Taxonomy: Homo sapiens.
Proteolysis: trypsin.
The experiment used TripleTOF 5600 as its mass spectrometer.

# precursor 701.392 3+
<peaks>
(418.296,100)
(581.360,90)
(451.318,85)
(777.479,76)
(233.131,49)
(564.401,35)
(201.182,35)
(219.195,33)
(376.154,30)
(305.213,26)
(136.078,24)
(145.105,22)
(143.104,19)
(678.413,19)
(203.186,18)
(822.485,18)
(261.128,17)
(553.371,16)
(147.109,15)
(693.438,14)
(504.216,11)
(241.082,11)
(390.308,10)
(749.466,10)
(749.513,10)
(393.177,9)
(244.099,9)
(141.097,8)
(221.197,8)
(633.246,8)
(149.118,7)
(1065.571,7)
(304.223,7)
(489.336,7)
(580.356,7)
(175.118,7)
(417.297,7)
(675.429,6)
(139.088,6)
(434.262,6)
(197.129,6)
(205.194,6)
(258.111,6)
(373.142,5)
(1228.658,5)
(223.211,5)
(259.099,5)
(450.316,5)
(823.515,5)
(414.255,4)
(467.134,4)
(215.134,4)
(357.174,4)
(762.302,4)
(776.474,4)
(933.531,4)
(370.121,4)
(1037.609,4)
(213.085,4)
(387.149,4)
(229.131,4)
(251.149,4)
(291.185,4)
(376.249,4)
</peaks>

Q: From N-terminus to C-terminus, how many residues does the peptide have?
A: It has 12 residues.

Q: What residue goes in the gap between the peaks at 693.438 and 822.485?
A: Observed 129.047, residue mass 129.043, matched to glutamate (E).

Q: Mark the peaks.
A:
451.318: y(1)
564.401: y(2)
693.438: y(3)
822.485: y(4)
1065.571: y(6)
418.296: b(1)
581.360: b(2)
678.413: b(3)
777.479: b(4)
675.429: y(3)-H2O
197.129: int(PV)
387.149: int(QEE)
633.246: int(PYDQE)
136.078: immonium Y
305.213: cleaved tag

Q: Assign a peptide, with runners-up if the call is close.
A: [+304.2054]-IYPVPYDQEELK[+304.2054] (near certain, 99%)

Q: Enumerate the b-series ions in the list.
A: b1, b2, b3 and b4.

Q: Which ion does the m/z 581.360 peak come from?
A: m/z 581.360 is identified as b(2), representing the first 2 residues (IY), charge 1+.